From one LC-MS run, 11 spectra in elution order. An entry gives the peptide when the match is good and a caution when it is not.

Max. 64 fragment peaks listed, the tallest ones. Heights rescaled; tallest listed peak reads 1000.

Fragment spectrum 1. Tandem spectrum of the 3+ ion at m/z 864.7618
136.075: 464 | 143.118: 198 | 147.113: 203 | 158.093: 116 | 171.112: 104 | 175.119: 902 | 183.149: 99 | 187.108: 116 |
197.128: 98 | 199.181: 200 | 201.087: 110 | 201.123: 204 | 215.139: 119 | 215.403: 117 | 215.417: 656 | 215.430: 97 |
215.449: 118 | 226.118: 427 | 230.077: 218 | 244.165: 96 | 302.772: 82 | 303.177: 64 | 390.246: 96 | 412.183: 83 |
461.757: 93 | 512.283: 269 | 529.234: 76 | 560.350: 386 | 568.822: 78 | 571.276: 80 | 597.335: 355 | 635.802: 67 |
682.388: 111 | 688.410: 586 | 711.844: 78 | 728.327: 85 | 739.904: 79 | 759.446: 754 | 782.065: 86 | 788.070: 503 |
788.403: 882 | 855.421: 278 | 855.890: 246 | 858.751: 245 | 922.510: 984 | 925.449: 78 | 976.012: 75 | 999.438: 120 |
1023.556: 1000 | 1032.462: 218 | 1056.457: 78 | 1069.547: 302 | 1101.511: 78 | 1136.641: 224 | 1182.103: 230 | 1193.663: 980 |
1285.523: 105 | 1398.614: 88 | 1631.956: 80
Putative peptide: NDPQGEKNTEDGIGLTYAQGLSKR as its M+1 isotope
Match probability: 85%
Competing matches: NDPQGEKN[Deamidated]TEDGIGLTYAQGLSKR (10%)
Molecular formula: C108H175N33O41 | Observed mass: 2591.264 Da (M+1 peak)
Annotation, assuming the first: 136.075: Imm-Y | 143.118: int(GI-CO) | 158.093: y1-NH3 | 171.112: int(GI) | 175.119: y1 | 197.128: int(LT-H2O) | 201.123: int(LS) | 215.139: int(LT) | 226.118: int(PQ) | 230.077: b2 | 390.246: y3 | 412.183: int(PQGE) | 461.757: y8^2+ | 512.283: y9^2+ | 560.350: y5 | 568.822: y10^2+ | 597.335: y11^2+ | 682.388: y13^2+ | 688.410: y6 | 728.327: b14^2+ | 739.904: y14^2+ | 759.446: y7 | 788.070: y22^3+ | 788.403: y22^3+ isotope | 858.751: precursor-NH3^3+ | 922.510: y8 | 976.012: y18^2+ | 1023.556: y9 | 1101.511: b21^2+ | 1136.641: y10 | 1193.663: y11 | 1285.523: b12 | 1398.614: b13

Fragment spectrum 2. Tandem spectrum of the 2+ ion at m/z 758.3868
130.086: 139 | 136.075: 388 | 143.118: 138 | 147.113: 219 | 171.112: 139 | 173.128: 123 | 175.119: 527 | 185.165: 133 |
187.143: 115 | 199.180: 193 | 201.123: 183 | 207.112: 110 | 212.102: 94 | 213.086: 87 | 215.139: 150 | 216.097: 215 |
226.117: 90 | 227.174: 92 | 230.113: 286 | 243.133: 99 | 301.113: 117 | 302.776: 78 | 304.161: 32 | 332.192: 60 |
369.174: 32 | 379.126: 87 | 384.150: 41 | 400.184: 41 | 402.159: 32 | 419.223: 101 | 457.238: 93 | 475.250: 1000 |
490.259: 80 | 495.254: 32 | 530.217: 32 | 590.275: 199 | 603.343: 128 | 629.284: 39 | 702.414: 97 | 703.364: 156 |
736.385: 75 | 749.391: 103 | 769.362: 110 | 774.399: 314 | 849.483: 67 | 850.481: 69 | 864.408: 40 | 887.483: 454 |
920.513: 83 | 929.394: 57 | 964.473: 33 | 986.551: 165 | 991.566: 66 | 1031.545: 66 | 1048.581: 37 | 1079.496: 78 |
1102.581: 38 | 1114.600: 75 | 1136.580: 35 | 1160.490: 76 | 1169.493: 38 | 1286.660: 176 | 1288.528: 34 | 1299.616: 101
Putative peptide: TQGN[Deamidated]QVLALDPSSGK
Match probability: 98%
Competing matches: nothing close
Molecular formula: C63H106N18O25 | Observed mass: 1514.759 Da
Annotation: 130.086: y1-NH3 | 147.113: y1 | 212.102: b2-H2O | 213.086: b2-NH3 | 230.113: b2 | 301.113: int(QGN[Deamidated]) | 384.150: b4-H2O | 400.184: int(GN[Deamidated]QV) | 402.159: b4 | 457.238: y5-H2O | 475.250: y5 | 530.217: b5 | 590.275: y6 | 629.284: b6 | 703.364: y7 | 774.399: y8 | 887.483: y9 | 986.551: y10 | 1114.600: y11 | 1286.660: y13

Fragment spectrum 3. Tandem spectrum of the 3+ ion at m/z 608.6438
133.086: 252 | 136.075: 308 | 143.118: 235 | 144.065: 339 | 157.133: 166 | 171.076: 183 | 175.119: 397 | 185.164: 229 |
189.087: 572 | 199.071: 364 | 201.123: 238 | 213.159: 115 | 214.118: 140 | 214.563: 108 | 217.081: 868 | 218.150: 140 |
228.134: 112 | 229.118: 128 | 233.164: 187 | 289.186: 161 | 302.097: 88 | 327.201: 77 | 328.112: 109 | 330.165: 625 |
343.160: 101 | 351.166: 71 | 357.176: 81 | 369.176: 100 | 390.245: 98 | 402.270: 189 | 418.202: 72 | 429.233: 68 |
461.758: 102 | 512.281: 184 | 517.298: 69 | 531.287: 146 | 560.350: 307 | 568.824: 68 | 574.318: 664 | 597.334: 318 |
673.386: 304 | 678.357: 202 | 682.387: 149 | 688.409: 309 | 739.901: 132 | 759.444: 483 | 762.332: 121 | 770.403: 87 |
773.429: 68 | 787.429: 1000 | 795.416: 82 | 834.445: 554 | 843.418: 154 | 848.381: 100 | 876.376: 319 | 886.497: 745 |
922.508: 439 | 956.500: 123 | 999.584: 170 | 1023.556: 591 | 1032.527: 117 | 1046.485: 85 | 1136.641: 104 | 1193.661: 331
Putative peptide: N[Deamidated]TEDGIGLTYAQGLSKR
Match probability: 90%
Competing matches: nothing close
Molecular formula: C77H126N22O29 | Observed mass: 1822.910 Da
Annotation: 136.075: Imm-Y | 175.119: y1 | 189.087: a2 | 199.071: b2-H2O | 201.123: int(LS) | 217.081: b2 | 228.134: int(GIG) | 302.097: int(EDG) | 328.112: b3-H2O | 343.160: int(DGIG) | 390.245: y3 | 461.758: y8^2+ | 512.281: y9^2+ | 560.350: y5 | 568.824: y10^2+ | 597.334: y11^2+ | 673.386: y13-H2O^2+ | 682.387: y13^2+ | 688.409: y6 | 739.901: y14^2+ | 759.444: y7 | 795.416: y15-H2O^2+ | 922.508: y8 | 1023.556: y9 | 1136.641: y10 | 1193.661: y11

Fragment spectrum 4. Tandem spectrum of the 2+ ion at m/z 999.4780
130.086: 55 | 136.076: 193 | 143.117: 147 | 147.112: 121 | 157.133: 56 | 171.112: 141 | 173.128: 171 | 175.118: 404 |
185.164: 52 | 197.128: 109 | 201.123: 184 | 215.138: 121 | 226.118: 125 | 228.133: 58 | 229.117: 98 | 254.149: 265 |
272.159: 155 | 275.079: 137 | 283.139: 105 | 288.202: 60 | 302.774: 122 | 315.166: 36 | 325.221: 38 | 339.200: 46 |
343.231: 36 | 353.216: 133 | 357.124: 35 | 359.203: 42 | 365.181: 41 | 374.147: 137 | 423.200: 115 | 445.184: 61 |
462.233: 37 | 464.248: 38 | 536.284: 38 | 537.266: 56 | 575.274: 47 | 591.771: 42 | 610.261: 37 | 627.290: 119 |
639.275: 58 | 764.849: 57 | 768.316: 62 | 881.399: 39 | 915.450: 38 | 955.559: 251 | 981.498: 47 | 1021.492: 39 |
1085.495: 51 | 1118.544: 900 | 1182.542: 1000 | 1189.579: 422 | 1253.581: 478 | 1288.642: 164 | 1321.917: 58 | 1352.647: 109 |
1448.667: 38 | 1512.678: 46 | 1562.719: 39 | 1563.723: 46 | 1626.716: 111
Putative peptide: GITVNC[Carbamidomethyl]VAPGFIETDM[Oxidation]TR as its M+1 isotope
Match probability: 99%
Competing matches: nothing close
Molecular formula: C84H137N23O29S2 | Observed mass: 1996.941 Da (M+1 peak)
Annotation: 143.117: a2 | 171.112: b2 | 173.128: int(TV-CO) | 175.118: y1 | 197.128: int(IT-H2O) | 201.123: int(TV) | 215.138: int(IT) | 226.118: int(APG) | 254.149: b3-H2O | 272.159: b3 | 275.079: int(NC[Carbamidomethyl]) | 315.166: int(TVN) | 353.216: b4-H2O | 359.203: y3-CH4SO | 374.147: int(VNC[Carbamidomethyl]) | 423.200: y3 | 445.184: int(NC[Carbamidomethyl]VA) | 575.274: y5-CH4SO | 591.771: y10^2+ | 627.290: y11^2+ | 639.275: y5 | 768.316: y6 | 881.399: y7 | 1021.492: y9-CH4SO | 1085.495: y9 | 1118.544: y10-CH4SO | 1182.542: y10 | 1189.579: y11-CH4SO | 1253.581: y11 | 1288.642: y12-CH4SO | 1352.647: y12 | 1512.678: y13 | 1562.719: y14-CH4SO | 1563.723: y14-CH4SO isotope | 1626.716: y14

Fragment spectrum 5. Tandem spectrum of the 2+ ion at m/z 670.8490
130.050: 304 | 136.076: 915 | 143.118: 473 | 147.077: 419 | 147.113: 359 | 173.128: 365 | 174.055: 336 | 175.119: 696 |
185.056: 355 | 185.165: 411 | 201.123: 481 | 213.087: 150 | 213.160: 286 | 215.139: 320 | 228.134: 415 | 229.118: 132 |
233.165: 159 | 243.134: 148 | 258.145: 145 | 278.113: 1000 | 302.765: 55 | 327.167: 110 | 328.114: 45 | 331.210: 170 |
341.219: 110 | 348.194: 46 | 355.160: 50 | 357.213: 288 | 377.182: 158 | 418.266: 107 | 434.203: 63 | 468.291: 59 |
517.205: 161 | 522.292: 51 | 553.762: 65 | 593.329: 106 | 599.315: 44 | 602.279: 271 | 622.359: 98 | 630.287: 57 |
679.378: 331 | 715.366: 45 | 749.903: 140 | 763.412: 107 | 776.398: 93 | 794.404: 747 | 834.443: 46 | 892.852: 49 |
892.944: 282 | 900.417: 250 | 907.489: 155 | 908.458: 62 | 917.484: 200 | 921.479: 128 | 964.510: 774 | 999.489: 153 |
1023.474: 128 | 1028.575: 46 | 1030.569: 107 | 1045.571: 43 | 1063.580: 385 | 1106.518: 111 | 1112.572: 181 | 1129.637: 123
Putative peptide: SW[Trp->Kynurenin]VGLDGGFGTIK
Match probability: 90%
Competing matches: nothing close
Molecular formula: C61H93N15O19 | Observed mass: 1339.683 Da
Annotation: 147.113: y1 | 278.113: b2 | 377.182: b3 | 418.266: y4 | 434.203: b4 | 622.359: y6 | 679.378: y7 | 776.398: y8-H2O | 794.404: y8 | 907.489: y9 | 964.510: y10 | 1045.571: y11-H2O | 1063.580: y11

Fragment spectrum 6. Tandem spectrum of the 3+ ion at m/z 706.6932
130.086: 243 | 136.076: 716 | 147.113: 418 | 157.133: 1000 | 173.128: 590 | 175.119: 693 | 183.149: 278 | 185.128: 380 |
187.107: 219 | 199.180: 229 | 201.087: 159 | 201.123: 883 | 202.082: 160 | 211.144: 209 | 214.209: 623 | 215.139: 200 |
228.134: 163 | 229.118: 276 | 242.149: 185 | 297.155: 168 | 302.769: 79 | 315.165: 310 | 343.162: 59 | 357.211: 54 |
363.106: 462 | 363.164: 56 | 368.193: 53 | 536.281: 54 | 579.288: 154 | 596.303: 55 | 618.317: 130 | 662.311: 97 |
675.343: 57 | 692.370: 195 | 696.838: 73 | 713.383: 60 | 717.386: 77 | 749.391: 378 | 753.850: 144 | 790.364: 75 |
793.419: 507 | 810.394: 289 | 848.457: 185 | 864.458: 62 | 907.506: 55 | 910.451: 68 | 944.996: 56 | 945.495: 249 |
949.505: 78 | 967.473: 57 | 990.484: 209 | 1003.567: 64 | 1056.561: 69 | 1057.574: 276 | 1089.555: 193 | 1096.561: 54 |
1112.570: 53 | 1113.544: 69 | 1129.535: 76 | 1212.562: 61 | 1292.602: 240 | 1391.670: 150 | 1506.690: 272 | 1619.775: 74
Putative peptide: NLDTSLLDGVVTVDGEDAKR as its M+1 isotope
Match probability: 70%
Competing matches: N[Deamidated]LDTSLLDGVVTVDGEDAKR (20%)
Observed mass: 2117.058 Da (M+1 peak)
Annotation, assuming the first: 175.119: y1 | 228.134: b2 | 315.165: a3 | 343.162: b3 | 536.281: y10-H2O^2+ | 618.317: y5 | 675.343: y6 | 790.364: y7 | 990.484: y9 | 1089.555: y10

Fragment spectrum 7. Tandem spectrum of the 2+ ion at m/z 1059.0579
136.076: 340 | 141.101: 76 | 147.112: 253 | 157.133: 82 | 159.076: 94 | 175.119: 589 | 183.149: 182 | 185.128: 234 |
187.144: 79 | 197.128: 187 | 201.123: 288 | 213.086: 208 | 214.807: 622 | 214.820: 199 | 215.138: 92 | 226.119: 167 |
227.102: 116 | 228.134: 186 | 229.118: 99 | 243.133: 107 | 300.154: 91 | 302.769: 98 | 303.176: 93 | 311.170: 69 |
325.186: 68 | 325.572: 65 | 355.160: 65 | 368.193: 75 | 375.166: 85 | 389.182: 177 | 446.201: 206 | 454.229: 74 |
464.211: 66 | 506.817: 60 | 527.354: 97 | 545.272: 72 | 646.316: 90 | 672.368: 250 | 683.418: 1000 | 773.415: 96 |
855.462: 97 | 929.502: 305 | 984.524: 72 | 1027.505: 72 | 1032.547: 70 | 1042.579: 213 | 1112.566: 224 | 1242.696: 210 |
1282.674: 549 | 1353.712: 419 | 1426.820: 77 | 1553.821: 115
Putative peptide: VSGTFASLAGLEQGDPLAVQR as its M+1 isotope
Match probability: 90%
Competing matches: nothing close
Molecular formula: C92H150N26O31 | Observed mass: 2116.101 Da (M+1 peak)
Annotation: 175.119: y1 | 226.119: b3-H2O | 300.154: int(GLE) | 303.176: y2 | 545.272: b6-H2O | 683.418: y6 | 855.462: y8 | 1112.566: y10 | 1282.674: y12 | 1353.712: y13 | 1553.821: y15

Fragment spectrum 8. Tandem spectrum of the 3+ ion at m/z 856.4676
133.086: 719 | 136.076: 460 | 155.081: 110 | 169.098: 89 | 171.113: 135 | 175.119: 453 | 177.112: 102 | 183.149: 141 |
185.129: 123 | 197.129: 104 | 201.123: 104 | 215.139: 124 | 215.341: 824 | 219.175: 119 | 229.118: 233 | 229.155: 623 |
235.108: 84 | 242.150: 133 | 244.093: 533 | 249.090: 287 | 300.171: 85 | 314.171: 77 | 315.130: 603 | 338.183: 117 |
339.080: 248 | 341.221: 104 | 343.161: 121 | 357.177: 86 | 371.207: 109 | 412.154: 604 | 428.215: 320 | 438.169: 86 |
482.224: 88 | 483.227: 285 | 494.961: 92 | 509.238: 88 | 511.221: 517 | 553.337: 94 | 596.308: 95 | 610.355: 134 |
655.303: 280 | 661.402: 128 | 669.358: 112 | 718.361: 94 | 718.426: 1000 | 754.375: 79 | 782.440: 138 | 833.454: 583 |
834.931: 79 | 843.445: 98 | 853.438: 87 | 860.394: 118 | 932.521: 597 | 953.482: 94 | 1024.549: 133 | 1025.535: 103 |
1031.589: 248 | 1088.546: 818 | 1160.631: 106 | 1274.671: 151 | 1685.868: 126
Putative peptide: NEAIIAGLVPASGVNEVVDGPLLYR as its M+1 isotope
Match probability: 99%
Competing matches: nothing close
Molecular formula: C115H188N30O36 | Observed mass: 2566.381 Da (M+1 peak)
Annotation: 136.076: Imm-Y | 155.081: int(GP) | 169.098: int(PA) | 171.113: int(GL) | 175.119: y1 | 185.129: int(AI) | 197.129: int(VP) | 201.123: int(EV-CO) | 229.118: int(EV) | 242.150: int(IAG) | 244.093: b2 | 314.171: int(EAI) | 315.130: b3 | 338.183: y2 | 341.221: int(AGLV) | 343.161: int(VNE) | 428.215: b4 | 661.402: y5 | 669.358: b7 | 718.426: y6 | 782.440: b8 | 833.454: y7 | 834.931: y16-NH3^2+ | 843.445: y16^2+ | 932.521: y8 | 1031.589: y9 | 1160.631: y10 | 1274.671: y11

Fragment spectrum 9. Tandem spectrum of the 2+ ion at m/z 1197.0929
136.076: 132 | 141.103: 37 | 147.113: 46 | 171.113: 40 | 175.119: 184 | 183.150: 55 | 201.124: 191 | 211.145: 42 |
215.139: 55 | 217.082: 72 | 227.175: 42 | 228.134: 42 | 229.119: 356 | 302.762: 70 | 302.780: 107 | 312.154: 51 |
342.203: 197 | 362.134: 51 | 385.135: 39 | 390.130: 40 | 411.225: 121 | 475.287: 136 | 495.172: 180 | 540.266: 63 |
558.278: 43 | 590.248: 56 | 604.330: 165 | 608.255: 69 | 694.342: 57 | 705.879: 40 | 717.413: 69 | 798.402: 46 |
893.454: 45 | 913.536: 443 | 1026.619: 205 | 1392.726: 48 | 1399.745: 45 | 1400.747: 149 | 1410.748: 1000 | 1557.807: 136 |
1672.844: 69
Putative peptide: DLLSEYDFPGDDLPVIQ[Deamidated]GSALK
Match probability: 99%
Competing matches: nothing close
Molecular formula: C108H165N23O38 | Observed mass: 2392.171 Da
Annotation: 136.076: Imm-Y | 147.113: y1 | 183.150: int(LP-CO) | 201.124: a2 | 211.145: int(LP) | 217.082: int(SE) | 227.175: int(LL) | 229.119: b2 | 342.203: b3 | 385.135: int(PGDD) | 411.225: b4-H2O | 475.287: y5 | 495.172: int(SEYD) | 540.266: b5-H2O | 558.278: b5 | 604.330: y6 | 705.879: y14^2+ | 717.413: y7 | 913.536: y9 | 1026.619: y10 | 1392.726: y14-H2O | 1410.748: y14 | 1557.807: y15 | 1672.844: y16

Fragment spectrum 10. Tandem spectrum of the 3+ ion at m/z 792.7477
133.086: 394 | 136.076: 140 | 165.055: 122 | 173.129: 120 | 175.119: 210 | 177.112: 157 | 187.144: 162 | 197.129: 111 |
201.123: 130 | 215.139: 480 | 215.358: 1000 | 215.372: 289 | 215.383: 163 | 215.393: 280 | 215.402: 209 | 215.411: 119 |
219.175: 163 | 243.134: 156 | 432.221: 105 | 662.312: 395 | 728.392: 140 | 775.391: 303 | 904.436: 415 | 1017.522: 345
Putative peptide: TLIDLVAESSISELEITEAEGR as its M+1 isotope
Match probability: 90%
Competing matches: nothing close
Molecular formula: C101H171N25O40 | Observed mass: 2375.221 Da (M+1 peak)
Annotation: 173.129: int(SI-CO) | 175.119: y1 | 187.144: a2 | 197.129: b2-H2O | 201.123: int(SI) | 215.139: b2 | 243.134: int(EL) | 432.221: y4 | 662.312: y6 | 775.391: y7 | 904.436: y8 | 1017.522: y9

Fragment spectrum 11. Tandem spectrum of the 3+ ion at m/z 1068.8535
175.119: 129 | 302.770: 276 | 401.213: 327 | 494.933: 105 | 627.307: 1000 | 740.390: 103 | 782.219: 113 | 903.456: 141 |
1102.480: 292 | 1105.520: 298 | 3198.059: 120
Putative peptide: ALEGDTSEIGEPAIM[Oxidation]ALAEALDSYIPEPER as its M+1 isotope
Match probability: 45%
Competing matches: ALEGDTSEIGEP[Oxidation]AIMALAEALDSYIPEPER as its M+1 isotope (10%)
Observed mass: 3203.539 Da (M+1 peak)
Annotation, assuming the first: 175.119: y1 | 401.213: y3 | 627.307: y5 | 740.390: y6 | 903.456: y7 | 1102.480: b11 | 1105.520: y9

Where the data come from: The digest was prepared with trypsin. MS used: Q Exactive.